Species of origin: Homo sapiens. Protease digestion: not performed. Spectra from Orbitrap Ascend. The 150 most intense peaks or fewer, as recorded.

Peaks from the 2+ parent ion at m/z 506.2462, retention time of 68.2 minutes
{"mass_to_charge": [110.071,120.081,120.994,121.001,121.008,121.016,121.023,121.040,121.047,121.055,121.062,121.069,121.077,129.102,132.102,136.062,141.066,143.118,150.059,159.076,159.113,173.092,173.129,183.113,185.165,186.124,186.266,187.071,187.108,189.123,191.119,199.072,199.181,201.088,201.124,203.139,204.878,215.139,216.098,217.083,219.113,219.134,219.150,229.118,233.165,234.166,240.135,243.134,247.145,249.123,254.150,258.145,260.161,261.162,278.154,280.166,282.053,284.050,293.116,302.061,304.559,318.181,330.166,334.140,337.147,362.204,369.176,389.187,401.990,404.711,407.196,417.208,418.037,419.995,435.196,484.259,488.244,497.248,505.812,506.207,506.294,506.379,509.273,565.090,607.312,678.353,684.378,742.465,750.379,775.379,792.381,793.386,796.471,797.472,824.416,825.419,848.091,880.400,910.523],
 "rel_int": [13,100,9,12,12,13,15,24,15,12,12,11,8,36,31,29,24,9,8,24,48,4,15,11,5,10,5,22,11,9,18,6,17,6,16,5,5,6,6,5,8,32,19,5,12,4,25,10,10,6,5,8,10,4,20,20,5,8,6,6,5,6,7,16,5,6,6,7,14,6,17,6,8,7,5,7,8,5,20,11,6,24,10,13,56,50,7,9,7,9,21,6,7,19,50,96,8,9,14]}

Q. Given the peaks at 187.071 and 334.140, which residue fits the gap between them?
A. Delta = 147.069; match: phenylalanine (F) (residue mass 147.068).

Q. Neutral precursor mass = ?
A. That works out to 1010.478 Da: (m/z − 1.00728) × 2.

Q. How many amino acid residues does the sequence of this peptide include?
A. Its length is 9 residues.

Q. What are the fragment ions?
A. 150.06 is y1, 278.15 is y2, 407.20 is y3, 607.31 is y5, 678.35 is y6, 825.42 is y7, 187.07 is b2, 334.14 is b3, 389.19 is y3-H2O, 159.08 is a2, 330.17 is int(SIE), 120.08 is immonium F

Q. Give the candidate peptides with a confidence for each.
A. GEFASIEKM (almost certain, 99%)

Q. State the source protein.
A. Ras-responsive element-binding protein 1 (RREB1, Q92766), residues 1176 to 1184.

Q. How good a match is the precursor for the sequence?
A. Against the calculated m/z of 506.2444, the error is +3.5 ppm.

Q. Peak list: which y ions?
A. y1, y2, y3, y5, y6 and y7.

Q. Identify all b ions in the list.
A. b2 and b3.